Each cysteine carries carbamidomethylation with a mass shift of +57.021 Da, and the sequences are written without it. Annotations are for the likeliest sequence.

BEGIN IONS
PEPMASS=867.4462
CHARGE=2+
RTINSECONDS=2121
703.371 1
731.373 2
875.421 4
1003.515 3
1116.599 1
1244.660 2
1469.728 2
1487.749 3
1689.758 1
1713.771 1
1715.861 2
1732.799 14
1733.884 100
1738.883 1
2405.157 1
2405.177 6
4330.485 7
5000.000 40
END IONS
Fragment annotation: y6 703.371, b6 731.373, y8 875.421, y9 1003.515, y10 1116.599, y11 1244.660, y13-H2O 1469.728, y13 1487.749, p 1733.884
Best candidate: FVQDQLKGDNATELR
Reliability: highly likely
Precursor mass error: +2.0 ppm
Intensity explained: 61%
Bond coverage: 6 of 14

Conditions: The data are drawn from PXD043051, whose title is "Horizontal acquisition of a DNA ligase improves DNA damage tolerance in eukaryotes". Organism(s): Adineta vaga. Sample details: material: whole animal soluble protein extract. Digested with trypsin. Acquisition instrument: timsTOF Pro.